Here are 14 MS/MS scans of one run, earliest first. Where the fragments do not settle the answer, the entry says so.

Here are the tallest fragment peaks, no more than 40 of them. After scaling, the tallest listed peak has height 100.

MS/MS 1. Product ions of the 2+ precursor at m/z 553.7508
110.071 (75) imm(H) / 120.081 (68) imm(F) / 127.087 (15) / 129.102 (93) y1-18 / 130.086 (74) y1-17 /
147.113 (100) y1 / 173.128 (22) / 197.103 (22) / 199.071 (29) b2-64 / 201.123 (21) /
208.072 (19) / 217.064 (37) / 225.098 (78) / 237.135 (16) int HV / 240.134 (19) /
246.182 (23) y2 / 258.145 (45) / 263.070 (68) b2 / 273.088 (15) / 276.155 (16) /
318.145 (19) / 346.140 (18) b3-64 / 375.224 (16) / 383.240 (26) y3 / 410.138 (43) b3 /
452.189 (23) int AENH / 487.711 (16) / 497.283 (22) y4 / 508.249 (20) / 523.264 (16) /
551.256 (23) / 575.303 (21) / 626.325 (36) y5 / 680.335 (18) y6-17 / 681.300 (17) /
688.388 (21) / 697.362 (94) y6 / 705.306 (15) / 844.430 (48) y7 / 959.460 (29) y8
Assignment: M(+15.99)DFAENHVK
Conf.: 99%

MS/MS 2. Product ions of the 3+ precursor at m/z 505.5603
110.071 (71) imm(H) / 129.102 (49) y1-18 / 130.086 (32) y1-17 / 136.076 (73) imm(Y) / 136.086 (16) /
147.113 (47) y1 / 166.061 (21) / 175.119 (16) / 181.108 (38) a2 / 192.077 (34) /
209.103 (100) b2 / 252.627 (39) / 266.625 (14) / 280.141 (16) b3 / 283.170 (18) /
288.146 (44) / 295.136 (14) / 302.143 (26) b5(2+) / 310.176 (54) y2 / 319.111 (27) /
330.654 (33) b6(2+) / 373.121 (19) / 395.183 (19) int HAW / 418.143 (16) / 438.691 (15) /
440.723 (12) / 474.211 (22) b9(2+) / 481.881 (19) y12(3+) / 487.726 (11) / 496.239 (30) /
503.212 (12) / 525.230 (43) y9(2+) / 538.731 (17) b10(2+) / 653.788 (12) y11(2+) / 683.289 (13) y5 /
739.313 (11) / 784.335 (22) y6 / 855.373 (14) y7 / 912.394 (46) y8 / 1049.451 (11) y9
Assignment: AHAWHGATDEEYK
Conf.: 99%

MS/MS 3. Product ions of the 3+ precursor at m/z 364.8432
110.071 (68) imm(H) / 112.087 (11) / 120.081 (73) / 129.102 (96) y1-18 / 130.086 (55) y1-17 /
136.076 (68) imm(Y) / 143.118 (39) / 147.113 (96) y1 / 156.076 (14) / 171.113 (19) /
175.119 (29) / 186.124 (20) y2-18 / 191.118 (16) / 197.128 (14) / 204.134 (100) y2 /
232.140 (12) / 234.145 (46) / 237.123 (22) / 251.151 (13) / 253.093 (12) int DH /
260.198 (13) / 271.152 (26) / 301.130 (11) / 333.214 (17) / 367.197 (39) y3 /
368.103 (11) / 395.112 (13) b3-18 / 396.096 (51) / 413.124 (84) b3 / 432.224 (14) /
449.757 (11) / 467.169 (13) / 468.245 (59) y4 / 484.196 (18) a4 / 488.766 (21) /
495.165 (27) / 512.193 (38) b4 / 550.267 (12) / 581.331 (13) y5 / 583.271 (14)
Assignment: C(+57.02)DHVITYGK
Conf.: 99%

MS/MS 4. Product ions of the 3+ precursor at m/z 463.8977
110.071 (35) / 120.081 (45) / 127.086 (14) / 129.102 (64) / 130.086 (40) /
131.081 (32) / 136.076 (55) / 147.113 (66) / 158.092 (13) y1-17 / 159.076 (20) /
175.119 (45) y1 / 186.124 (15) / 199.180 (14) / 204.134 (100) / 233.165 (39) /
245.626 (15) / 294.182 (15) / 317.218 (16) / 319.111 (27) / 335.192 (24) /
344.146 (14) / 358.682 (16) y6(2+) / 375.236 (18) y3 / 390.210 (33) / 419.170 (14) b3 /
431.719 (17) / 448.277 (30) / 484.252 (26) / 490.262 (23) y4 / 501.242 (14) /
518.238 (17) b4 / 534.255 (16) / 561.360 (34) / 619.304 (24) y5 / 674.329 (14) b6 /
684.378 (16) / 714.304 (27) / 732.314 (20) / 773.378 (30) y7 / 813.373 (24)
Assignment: DRM(+15.99)VVGPEDISR
Conf.: 99%

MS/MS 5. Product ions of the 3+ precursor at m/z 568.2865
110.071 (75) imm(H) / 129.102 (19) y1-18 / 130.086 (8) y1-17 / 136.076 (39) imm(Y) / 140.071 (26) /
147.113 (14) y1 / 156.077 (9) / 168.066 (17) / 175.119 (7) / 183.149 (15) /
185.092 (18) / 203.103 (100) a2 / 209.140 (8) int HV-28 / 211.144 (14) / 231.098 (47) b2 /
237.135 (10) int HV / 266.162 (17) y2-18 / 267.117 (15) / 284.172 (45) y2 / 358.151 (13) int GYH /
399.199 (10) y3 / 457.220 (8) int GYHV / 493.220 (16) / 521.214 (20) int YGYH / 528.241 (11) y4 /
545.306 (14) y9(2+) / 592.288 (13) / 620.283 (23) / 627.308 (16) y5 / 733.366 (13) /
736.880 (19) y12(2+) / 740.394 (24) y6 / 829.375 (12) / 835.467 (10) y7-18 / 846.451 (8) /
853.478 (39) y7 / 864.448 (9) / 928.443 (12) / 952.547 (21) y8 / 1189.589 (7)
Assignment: TEYGYHVILVEDHK
Conf.: 99%

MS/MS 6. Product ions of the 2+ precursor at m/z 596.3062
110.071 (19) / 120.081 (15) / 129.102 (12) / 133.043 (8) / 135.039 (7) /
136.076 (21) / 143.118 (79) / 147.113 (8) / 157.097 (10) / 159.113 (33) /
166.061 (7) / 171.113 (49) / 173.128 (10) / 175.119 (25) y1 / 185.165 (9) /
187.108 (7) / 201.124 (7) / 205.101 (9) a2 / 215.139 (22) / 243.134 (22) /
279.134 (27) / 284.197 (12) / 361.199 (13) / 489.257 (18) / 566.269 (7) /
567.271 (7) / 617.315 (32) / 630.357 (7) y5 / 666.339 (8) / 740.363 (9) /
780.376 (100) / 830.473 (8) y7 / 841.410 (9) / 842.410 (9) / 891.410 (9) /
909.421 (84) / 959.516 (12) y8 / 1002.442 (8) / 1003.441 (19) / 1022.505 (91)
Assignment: TMESIVQEVR
Conf.: 90%

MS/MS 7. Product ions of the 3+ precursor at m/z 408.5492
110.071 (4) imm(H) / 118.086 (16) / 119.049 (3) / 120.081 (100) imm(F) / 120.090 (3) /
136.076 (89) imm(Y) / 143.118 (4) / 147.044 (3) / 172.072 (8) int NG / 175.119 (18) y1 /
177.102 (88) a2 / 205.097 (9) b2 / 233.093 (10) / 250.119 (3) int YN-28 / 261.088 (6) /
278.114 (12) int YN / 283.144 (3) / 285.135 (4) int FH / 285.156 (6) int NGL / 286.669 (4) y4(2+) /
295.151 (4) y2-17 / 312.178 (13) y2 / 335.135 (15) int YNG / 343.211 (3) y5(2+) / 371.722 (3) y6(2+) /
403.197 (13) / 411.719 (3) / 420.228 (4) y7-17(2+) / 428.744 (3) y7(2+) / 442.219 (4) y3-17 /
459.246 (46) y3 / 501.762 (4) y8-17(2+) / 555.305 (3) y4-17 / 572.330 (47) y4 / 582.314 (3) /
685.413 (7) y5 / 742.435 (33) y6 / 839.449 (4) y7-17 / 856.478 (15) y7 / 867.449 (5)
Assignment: GFYNGLIFHR
Conf.: 99%

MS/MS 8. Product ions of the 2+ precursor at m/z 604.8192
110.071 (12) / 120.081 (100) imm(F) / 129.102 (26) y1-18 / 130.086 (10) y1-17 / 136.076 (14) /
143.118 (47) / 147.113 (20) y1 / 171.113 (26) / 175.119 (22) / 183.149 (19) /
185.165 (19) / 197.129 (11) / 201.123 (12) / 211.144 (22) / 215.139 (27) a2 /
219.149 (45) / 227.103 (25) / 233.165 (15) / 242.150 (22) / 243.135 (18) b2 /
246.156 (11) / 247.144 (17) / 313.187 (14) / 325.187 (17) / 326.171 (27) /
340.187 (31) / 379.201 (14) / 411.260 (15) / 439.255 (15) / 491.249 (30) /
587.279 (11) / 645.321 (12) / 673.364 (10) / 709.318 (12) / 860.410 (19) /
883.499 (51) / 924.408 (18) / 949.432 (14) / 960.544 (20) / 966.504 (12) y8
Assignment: IEFNATWLSK
Conf.: 60%
Probable second peptide in the scan: AVAAVFDTISQAM(+15.99)ASGEK (3+, m/z 604.63): b2 171.113, b3 242.150, b4 313.187, y5 491.249, y7 709.318, y9 924.408

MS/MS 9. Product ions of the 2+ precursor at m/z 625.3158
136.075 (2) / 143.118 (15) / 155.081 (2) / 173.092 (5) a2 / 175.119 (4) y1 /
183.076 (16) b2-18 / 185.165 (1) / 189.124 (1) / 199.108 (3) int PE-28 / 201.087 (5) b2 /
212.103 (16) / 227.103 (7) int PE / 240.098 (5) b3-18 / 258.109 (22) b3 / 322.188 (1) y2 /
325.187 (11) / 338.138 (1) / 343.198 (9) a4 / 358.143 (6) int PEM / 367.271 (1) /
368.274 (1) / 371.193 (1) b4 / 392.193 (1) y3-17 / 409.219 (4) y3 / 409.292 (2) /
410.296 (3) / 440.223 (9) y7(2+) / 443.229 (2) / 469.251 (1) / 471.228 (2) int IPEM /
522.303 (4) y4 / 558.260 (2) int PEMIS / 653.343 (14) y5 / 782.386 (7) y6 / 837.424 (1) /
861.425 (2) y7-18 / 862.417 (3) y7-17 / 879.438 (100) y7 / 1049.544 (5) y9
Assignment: EAGIPEMISFR
Conf.: 99%

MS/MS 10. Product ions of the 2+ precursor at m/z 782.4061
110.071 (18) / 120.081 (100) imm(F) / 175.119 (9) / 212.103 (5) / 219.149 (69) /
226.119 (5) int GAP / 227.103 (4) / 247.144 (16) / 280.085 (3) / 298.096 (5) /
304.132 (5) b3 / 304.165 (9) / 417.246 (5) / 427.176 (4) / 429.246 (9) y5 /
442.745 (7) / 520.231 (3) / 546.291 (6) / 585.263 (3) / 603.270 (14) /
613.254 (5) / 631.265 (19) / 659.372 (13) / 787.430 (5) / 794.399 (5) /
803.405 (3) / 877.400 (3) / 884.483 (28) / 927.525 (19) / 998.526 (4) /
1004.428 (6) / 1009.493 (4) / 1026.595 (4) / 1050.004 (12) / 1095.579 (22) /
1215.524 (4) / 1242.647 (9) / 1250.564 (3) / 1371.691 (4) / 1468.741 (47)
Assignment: M(+15.99)GVFVVNIMGAPGAGK
Conf.: 50%
Next best: M(+15.99)ERQMLRSVLER [10%]
More than one peptide fits the precursor and some of the fragments.
Probable second peptide in the scan: FVGFGTMHPEFPNPQLEIER (3+, m/z 782.38): y1 175.119, b2 247.144, b3 304.165, y3 417.246, y4 546.291, y5 659.372, y6 787.430, b8 877.400, y7 884.483, y8 998.526, y9 1095.579, y10 1242.647, b11 1250.564, y11 1371.691, y12 1468.741

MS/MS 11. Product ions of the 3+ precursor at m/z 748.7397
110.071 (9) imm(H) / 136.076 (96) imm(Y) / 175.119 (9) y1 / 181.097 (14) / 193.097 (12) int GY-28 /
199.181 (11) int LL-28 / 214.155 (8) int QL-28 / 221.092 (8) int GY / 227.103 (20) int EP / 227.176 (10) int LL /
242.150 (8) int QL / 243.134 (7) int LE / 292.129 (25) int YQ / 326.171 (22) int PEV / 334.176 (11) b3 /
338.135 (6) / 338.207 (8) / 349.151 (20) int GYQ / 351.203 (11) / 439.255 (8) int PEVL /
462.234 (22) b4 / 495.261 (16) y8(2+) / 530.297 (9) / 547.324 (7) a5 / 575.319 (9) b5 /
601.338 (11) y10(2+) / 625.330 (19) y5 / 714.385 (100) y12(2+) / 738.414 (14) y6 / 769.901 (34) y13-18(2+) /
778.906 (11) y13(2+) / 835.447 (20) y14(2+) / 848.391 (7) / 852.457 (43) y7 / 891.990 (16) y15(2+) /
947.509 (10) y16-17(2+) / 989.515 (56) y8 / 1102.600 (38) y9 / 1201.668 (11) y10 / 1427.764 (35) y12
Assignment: LGYQLLEPEVLHNISYLSR
Conf.: 99%

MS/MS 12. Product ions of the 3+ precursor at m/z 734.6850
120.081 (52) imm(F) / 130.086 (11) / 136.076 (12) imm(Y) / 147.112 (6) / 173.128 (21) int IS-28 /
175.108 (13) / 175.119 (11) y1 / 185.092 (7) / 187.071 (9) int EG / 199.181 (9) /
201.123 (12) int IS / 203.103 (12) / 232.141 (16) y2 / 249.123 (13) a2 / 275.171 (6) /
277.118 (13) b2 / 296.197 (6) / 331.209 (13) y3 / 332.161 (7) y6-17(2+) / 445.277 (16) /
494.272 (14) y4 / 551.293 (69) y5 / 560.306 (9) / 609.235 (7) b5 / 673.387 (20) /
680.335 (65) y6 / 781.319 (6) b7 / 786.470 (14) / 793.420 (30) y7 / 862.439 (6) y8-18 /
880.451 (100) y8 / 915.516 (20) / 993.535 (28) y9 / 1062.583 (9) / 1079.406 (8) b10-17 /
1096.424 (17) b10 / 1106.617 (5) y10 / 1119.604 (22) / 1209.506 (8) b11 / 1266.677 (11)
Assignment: FESNMTAEGELISLEGYVGR
Conf.: 99%
Probable second peptide in the scan: TTFGFEILDGIQK (2+, m/z 734.89): y1 147.112, b2 203.103, y2 275.171, y4 445.277, y5 560.306, y6 673.387, y7 786.470, y8 915.516, y9 1062.583, y10 1119.604, y11 1266.677

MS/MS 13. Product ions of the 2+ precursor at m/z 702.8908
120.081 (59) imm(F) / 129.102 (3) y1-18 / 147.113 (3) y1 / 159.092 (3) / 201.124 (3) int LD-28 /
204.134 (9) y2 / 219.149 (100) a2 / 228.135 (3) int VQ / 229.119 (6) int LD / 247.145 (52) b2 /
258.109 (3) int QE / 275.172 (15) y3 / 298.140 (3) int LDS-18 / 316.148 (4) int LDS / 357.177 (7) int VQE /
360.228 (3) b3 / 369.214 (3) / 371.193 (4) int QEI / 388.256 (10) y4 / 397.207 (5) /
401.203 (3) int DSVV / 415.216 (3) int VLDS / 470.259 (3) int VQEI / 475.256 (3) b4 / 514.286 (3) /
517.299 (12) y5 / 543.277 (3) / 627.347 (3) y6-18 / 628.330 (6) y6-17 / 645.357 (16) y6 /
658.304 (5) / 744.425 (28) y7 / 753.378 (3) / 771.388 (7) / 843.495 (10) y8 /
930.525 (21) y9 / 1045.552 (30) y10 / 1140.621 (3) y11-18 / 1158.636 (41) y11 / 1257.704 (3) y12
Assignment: FVLDSVVQEIAGK
Conf.: 99%

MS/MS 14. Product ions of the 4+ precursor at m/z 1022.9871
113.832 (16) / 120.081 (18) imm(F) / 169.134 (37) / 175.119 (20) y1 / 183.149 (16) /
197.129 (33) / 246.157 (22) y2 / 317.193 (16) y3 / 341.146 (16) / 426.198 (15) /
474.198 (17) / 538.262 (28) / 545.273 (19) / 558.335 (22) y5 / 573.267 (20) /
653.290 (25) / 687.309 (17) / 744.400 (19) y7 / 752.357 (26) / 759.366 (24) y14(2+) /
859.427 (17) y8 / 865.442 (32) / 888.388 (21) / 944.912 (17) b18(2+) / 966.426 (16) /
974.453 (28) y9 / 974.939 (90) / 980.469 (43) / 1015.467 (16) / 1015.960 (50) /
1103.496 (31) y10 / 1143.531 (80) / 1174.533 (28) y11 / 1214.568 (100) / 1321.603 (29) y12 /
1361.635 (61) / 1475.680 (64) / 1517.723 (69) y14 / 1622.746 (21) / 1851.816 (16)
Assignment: VSGC(+57.02)TVHFVDEGMDSGPIILQETVPVFAEDDADQLAAR
Conf.: 90%

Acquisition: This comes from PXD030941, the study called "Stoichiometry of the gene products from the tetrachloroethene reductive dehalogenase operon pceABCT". Taxon: Dehalobacter restrictus. Peptides were produced with trypsin as the protease. Precursors were fragmented using HCD; instrument: Orbitrap Exploris 480.